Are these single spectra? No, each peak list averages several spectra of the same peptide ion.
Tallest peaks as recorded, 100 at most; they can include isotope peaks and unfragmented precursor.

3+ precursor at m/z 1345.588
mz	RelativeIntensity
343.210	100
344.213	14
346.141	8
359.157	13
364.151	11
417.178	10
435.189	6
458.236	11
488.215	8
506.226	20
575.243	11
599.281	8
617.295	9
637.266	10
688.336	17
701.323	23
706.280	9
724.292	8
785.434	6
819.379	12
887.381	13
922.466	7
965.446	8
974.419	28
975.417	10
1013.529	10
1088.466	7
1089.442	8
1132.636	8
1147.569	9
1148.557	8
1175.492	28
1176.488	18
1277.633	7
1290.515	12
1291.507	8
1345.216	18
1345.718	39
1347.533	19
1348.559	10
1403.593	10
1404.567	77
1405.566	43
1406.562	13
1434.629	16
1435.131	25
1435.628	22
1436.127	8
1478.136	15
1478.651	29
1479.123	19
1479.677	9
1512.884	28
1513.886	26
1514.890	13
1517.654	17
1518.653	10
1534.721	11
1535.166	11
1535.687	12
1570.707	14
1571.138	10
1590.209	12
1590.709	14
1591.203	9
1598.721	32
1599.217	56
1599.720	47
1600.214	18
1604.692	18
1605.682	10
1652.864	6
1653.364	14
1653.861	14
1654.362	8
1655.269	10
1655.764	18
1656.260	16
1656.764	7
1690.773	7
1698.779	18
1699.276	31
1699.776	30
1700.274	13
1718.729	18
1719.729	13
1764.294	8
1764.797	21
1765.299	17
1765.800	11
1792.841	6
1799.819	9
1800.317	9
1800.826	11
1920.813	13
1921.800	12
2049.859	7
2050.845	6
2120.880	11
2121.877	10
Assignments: y(3) at 343.210, y(3) M+1 at 344.213, b(3)-H2O at 346.141, internal DTAA at 359.157, b(3) at 364.151, b(4)-H2O at 417.178, b(4) at 435.189, y(4) at 458.236, b(5)-H2O at 488.215, b(5) at 506.226, b(6) at 637.266, y(7) at 701.323, b(7) at 724.292, b(8)-H2O at 819.379, y(9) at 887.381, b(10) at 965.446, y(10) at 974.419, y(10) M+1 at 975.417, y(11) at 1089.442, y(30)^2 at 1479.123, b(18) at 1799.819, b(18) M+1 at 1800.826
Hits:
#1 FDTAAMSIGALSPEAHEALAEAMN(+0.98)SIGGN(+0.98)SN(+0.98)SGEGGEDPAR (90%)
Modified residues: deamidation on N24, deamidation on N29 and deamidation on N31 | Elemental formula: C165H256N46O68S2 | Share of listed intensity explained: 22% | Taxon: Escherichia coli | Residues the ladder does not order: F1-T3, I8-A10, S12-A18, L19-S30, G33-E34, G35-E37, P39-R41

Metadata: The origin of the sample is Escherichia coli. Peptides were fragmented with HCD.